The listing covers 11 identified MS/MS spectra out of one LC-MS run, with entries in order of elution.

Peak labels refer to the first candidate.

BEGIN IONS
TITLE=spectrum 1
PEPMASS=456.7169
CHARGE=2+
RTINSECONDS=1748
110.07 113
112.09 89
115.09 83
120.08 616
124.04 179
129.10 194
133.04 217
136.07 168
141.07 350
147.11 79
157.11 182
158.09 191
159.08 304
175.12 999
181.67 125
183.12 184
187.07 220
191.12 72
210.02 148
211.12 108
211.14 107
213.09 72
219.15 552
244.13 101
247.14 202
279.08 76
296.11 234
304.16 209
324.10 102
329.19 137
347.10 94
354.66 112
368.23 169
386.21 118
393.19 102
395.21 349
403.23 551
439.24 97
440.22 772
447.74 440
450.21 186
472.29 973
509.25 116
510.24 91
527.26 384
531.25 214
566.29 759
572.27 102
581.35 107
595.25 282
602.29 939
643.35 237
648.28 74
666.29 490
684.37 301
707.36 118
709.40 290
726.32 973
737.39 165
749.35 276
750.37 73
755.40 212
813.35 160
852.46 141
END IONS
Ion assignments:
175.12 → y1
393.19 → y3
595.25 → y5
666.29 → y6
813.35 → y7
247.14 → b2
157.11 → y1-H2O
158.09 → y1-NH3
329.19 → y3-CH4SO
531.25 → y5-CH4SO
602.29 → y6-CH4SO
648.28 → y6-H2O
749.35 → y7-CH4SO
219.15 → a2
112.09 → immonium R-NH3
120.08 → immonium F
Suggested sequence: VFASDM(ox)AR, confident, 99%
Organism: Mycobacterium tuberculosis
Probably mixed in: RAPDSPLR [z=2] - b4 440.22, y4 472.29, b5 527.26, y6 684.37, b7 737.39, y7 755.40

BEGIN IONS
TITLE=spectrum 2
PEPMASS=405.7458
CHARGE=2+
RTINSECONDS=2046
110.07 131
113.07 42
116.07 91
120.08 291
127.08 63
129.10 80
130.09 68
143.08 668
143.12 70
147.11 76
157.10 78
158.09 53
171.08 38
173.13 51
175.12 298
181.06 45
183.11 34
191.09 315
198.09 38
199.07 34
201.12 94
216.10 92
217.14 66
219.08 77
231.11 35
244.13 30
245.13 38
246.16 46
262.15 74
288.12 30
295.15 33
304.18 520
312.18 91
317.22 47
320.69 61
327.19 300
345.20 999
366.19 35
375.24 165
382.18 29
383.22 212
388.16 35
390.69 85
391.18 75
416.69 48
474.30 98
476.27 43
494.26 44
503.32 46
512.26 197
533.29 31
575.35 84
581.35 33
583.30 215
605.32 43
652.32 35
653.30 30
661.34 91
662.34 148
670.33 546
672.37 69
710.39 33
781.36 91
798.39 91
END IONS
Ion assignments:
147.11 → y1
317.22 → y3
503.32 → y5
320.69 → y6++
129.10 → y1-H2O
130.09 → y1-NH3
312.18 → y6-NH3++
476.27 → b5-H2O
533.29 → b6-H2O
143.12 → a2
110.07 → immonium H
Suggested sequence: GLHSVGIK, fairly confident, 90%
Organism: Mycobacterium tuberculosis
Probably mixed in: SMLSQSAEAHR [z=3] - y1 175.12, b2 219.08, y3 383.22, y4 512.26, y5 583.30, y6 670.33, y7 798.39

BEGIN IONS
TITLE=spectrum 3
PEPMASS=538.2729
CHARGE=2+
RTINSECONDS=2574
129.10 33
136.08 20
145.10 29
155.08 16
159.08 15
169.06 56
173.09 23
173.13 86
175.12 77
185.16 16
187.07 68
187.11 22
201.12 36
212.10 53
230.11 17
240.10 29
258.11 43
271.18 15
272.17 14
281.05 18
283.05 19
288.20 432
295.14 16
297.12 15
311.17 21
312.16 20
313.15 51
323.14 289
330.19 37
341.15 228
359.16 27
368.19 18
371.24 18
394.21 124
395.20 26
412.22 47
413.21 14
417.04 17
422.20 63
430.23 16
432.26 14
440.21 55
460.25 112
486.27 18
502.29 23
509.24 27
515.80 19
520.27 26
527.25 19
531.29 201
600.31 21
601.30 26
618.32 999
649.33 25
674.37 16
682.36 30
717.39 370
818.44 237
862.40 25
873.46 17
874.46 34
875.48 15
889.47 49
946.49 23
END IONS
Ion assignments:
175.12 → y1
288.20 → y2
460.25 → y4
531.29 → y5
618.32 → y6
717.39 → y7
818.44 → y8
889.47 → y9
946.49 → y10
187.07 → b2
258.11 → b3
359.16 → b4
271.18 → y2-NH3
600.31 → y6-H2O
601.30 → y6-NH3
169.06 → b2-H2O
240.10 → b3-H2O
341.15 → b4-H2O
440.21 → b5-H2O
527.25 → b6-H2O
159.08 → a2
230.11 → a3
145.10 → int. AT-CO
155.08 → int. AT-H2O
173.09 → int. AT
173.13 → int. TV-CO
187.11 → int. VS
201.12 → int. TV
Suggested sequence: EGATVSAGDLR, confident, 99%
Organism: Mycobacterium tuberculosis

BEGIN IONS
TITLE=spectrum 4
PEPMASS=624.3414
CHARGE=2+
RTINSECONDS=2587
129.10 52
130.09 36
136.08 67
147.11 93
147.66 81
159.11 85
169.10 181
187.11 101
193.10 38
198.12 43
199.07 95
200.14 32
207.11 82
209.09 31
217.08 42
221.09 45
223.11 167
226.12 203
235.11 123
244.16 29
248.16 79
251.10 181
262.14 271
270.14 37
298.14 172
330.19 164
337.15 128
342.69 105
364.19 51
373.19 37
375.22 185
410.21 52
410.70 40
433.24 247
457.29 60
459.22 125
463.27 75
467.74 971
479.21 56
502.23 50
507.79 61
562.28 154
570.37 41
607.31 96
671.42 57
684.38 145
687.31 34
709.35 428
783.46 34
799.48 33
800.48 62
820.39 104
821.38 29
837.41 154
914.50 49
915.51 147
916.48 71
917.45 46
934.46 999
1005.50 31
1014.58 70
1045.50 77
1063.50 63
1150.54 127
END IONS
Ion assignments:
147.11 → y1
244.16 → y2
457.29 → y4
570.37 → y5
671.42 → y6
799.48 → y7
914.50 → y8
235.11 → b2
129.10 → y1-H2O
130.09 → y1-NH3
207.11 → a2
136.08 → immonium Y
Suggested sequence: YAVDQTIGRPK, fairly confident, 90%
Organism: Mycobacterium tuberculosis
Probably mixed in: VSEPQFEGQTK [z=2] - b2 187.11, y2 248.16, y4 433.24, y5 562.28, y6 709.35, y7 837.41, y8 934.46, y9 1063.50, y10 1150.54

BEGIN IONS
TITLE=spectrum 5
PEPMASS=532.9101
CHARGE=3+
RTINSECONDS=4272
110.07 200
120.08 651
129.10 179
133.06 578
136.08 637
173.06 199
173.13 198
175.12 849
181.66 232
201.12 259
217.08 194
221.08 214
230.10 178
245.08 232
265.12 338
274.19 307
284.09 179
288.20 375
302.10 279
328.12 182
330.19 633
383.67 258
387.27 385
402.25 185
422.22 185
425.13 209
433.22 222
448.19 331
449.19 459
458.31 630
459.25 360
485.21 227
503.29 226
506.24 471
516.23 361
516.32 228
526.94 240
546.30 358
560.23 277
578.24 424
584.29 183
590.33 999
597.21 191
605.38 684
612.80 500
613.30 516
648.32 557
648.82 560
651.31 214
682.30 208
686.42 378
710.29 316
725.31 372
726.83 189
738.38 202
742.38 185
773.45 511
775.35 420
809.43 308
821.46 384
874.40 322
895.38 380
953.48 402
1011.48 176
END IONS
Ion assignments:
175.12 → y1
459.25 → y3
775.35 → y6
874.40 → y7
1011.48 → y8
506.24 → y8++
584.29 → y10++
612.80 → y11++
648.32 → y12++
173.06 → b2
302.10 → b3
284.09 → b3-H2O
110.07 → immonium H
120.08 → immonium F
613.30 → y11++ iso1
648.82 → y12++ iso1
Suggested sequence: DGEAGGVHVNSDHFR, confident, 99%
Organism: Mycobacterium tuberculosis

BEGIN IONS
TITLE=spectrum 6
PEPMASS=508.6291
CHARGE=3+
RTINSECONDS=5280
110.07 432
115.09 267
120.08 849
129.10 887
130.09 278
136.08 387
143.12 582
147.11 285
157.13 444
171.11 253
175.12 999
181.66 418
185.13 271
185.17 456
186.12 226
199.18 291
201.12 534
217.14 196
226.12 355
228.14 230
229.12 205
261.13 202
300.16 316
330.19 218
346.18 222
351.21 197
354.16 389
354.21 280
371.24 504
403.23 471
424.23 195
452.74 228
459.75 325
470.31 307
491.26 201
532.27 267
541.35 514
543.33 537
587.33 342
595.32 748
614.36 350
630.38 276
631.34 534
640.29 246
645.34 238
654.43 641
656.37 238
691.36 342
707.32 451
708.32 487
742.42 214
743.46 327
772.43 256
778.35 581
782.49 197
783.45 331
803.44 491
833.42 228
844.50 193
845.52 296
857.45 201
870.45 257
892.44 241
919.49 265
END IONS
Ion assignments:
175.12 → y1
371.24 → y3
470.31 → y4
541.35 → y5
654.43 → y6
782.49 → y7
186.12 → b2
354.21 → b4
645.34 → b7
870.45 → b9
120.08 → b3-H2O++
226.12 → int. GAP
136.08 → immonium Y
Suggested sequence: GKAPYGAPQLAVPVR, confident, 99%
Organism: Mycobacterium tuberculosis

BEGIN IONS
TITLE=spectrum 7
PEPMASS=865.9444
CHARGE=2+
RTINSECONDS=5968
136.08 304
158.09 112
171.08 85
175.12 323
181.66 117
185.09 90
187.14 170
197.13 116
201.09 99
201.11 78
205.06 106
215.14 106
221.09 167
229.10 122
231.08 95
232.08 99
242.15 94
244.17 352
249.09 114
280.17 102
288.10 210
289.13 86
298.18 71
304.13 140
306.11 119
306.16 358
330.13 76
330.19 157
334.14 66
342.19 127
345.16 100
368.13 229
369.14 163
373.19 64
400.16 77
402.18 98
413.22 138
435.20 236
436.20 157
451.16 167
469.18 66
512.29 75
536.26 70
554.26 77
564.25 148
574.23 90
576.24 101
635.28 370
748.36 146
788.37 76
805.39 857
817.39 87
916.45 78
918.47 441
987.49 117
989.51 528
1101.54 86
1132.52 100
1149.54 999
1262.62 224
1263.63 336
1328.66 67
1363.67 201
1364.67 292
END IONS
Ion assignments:
244.17 → y2
576.24 → y5
817.39 → y7
916.45 → y8
987.49 → y9
1328.66 → y12
215.14 → b2
197.13 → b2-H2O
298.18 → b3-H2O
187.14 → a2
Suggested sequence: LTTSPMLAVLQC(cam)GDPK, fairly confident, 90%
Organism: Mycobacterium tuberculosis
Probably mixed in: YGM(ox)TLC(cam)ALGIAEEMR [z=2] - y1 175.12, b2 221.09, y2 306.16, b3 368.13, y3 435.20, y5 635.28, y6 748.36, y7 805.39, y8 918.47, y9 989.51, y10 1149.54, y11 1262.62, y12 1363.67

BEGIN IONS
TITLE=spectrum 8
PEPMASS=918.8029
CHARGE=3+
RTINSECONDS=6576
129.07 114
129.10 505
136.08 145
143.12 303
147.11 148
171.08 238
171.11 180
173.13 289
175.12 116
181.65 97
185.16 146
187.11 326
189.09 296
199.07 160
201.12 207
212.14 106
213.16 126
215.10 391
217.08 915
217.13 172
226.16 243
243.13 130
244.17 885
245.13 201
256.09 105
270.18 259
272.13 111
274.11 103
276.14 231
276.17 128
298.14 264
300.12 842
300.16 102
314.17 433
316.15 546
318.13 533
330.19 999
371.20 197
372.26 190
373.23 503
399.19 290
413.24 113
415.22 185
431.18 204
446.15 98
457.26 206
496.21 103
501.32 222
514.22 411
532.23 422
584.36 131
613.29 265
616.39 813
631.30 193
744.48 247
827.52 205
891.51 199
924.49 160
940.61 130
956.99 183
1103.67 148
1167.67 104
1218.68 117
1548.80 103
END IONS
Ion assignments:
147.11 → y1
244.17 → y2
372.26 → y3
616.39 → y5
744.48 → y6
891.51 → y7
1167.67 → y9
217.08 → b2
318.13 → b3
532.23 → b5
631.30 → b6
129.10 → y1-H2O
226.16 → y2-H2O
501.32 → y4-H2O
827.52 → y7-CH4SO
940.61 → y8-CH4SO
1103.67 → y9-CH4SO
1548.80 → y14-CH4SO
199.07 → b2-H2O
300.12 → b3-H2O
399.19 → b4-H2O
514.22 → b5-H2O
613.29 → b6-H2O
189.09 → a2
129.07 → int. GA
143.12 → int. LG-CO
171.11 → int. LG
173.13 → int. TV-CO
185.16 → int. VL-CO
187.11 → int. VD-CO
201.12 → int. TV
213.16 → int. VL
215.10 → int. VD
217.13 → int. PF-CO
243.13 → int. LE
245.13 → int. PF
256.09 → int. ESG-H2O
270.18 → int. VLG
274.11 → int. ESG
276.14 → int. M(ox)K
276.17 → int. FK
298.14 → int. DTV-H2O
300.16 → int. GLE
314.17 → int. VDV
316.15 → int. DTV
373.23 → int. KPF
413.24 → int. VDVV
415.22 → int. TVDV
431.18 → int. DTVD
136.08 → immonium Y
Suggested sequence: TDTVDVVLGLESGADDYIM(ox)KPFKPK, fairly confident, 90%
Organism: Mycobacterium tuberculosis

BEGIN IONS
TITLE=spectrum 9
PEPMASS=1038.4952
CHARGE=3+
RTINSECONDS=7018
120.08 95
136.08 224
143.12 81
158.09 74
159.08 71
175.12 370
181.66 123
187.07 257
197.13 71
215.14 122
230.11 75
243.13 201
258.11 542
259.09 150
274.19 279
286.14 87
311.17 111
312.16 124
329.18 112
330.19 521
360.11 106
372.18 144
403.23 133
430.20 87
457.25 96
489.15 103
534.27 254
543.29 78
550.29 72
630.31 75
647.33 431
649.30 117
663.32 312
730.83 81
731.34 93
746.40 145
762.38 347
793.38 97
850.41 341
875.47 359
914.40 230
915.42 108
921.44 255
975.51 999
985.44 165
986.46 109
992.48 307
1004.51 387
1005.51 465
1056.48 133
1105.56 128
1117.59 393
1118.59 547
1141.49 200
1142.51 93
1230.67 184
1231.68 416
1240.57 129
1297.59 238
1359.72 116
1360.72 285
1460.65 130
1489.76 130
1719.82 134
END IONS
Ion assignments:
175.12 → y1
914.40 → y8
985.44 → y9
1056.48 → y10
1141.49 → b11
1240.57 → b12
1297.59 → b13
649.30 → b13++
1460.65 → b14
730.83 → b14++
158.09 → y1-NH3
430.20 → y4-CH4SO
543.29 → y5-CH4SO
793.38 → y7-CH4SO
850.41 → y8-CH4SO
921.44 → y9-CH4SO
992.48 → y10-CH4SO
1105.56 → y11-CH4SO
136.08 → immonium Y
731.34 → b14++ iso1
Suggested sequence: VVIGHC(cam)GDSTDVGYLEELIAAGSYLGM(ox)DR, fairly confident, 90%
Organism: Mycobacterium tuberculosis

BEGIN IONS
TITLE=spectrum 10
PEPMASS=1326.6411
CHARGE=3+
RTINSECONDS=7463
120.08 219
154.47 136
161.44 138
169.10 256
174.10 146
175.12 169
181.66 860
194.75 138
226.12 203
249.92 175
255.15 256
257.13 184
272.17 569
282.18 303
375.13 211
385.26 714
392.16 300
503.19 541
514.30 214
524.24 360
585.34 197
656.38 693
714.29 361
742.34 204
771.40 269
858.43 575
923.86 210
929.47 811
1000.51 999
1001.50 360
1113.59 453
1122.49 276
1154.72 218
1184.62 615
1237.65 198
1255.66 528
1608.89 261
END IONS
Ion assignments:
175.12 → y1
272.17 → y2
385.26 → y3
514.30 → y4
585.34 → y5
656.38 → y6
771.40 → y7
858.43 → y8
929.47 → y9
1000.51 → y10
1113.59 → y11
1184.62 → y12
1255.66 → y13
375.13 → b3
503.19 → b4
714.29 → b6
1122.49 → b10
255.15 → y2-NH3
1237.65 → y13-H2O
169.10 → int. PA
226.12 → int. QP
257.13 → int. QQ
282.18 → int. PAL
524.24 → int. PPDVD
120.08 → immonium F
Suggested sequence: MDQQPNPPDVDAFLDSTLVGDDPALAAALAASDAAELPR, fairly confident, 90%
Organism: Mycobacterium tuberculosis

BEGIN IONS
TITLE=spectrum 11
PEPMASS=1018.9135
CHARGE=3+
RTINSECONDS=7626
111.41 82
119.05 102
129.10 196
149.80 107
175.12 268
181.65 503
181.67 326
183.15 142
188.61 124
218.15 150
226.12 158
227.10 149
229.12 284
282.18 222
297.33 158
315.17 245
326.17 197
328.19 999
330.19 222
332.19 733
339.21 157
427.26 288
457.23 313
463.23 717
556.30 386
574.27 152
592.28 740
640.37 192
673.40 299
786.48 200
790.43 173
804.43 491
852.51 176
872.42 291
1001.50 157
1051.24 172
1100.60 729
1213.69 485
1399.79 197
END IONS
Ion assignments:
175.12 → y1
673.40 → y6
786.48 → y7
1100.60 → y10
1213.69 → y11
1399.79 → y13
640.37 → b7
852.51 → b9
282.18 → int. APL
326.17 → int. VEP
427.26 → int. DVVL
Suggested sequence: GLGVDVVLVEPQPAPLASVLGEQIGQLVTR, fairly confident, 90%
Organism: Mycobacterium tuberculosis

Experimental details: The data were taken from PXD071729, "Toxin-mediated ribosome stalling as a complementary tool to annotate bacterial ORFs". Material from Mycobacterium tuberculosis H37Rv was analysed. The study uses induction of the ribosome-stalling toxin VapC4 in Mycobacterium tuberculosis to find newly synthesized proteins and help annotate open reading frames. A vapC4 expression plasmid was induced (or not) with anhydrotetracycline in a parental strain and a vapBC4 deletion strain, and nascent proteins were labelled and enriched. Cleaved with trypsin. Instrument of acquisition: Orbitrap Eclipse.